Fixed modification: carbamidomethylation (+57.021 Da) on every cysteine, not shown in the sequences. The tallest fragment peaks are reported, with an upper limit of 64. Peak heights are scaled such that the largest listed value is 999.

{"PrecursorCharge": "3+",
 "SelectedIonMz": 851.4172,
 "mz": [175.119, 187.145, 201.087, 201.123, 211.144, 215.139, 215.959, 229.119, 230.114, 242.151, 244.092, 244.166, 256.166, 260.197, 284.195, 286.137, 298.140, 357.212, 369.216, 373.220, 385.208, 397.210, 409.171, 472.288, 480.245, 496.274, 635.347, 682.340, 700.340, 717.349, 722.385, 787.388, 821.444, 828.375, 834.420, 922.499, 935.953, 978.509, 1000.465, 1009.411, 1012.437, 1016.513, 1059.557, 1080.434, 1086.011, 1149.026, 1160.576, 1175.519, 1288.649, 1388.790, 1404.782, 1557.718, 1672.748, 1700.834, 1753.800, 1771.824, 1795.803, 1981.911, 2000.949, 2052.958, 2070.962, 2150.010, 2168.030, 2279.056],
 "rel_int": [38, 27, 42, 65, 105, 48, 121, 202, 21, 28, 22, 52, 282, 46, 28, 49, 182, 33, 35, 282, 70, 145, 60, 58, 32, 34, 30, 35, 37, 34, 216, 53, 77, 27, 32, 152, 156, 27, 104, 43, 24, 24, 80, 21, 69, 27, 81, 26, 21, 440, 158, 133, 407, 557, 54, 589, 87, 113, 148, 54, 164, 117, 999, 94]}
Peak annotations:
mz,ion
175.119,y1
201.087,AE internal
201.123,TV internal
229.119,VE internal
230.114,QT internal
244.092,DQ internal
256.166,b3
298.140,EPA internal
357.212,a4
373.220,y3
385.208,b4
397.210,VEPA internal
472.288,y4
496.274,PAEVV internal
635.347,y5
682.340,b7
722.385,y6
821.444,y7
828.375,y15-NH3^2+
922.499,y8
935.953,y17^2+
1000.465,y18^2+
1059.557,y9
1149.026,y21^2+
1288.649,y11
1557.718,y14
1672.748,y15
1753.800,y16-H2O
1771.824,y16
1981.911,y18-H2O
2052.958,y19-H2O
2070.962,y19
2150.010,y20-H2O
2168.030,y20
2279.056,y21-H2O
Best hit: GVVEPAEVVDN[Ammonia-loss]GDQTHTVSYVPTR
Estimated probability: 65%
Not ruled out: GVVEPAEVVDNGDQ[Ammonia-loss]THTVSYVPTR (5%); other (30%)

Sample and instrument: The sample derives from Danio rerio. Conditions of this sample: material: regenerating mandible tissue. Proteins were digested with trypsin. Instrument = Q Exactive HF. The software merged each recognised isotope cluster into one peak at charge 1.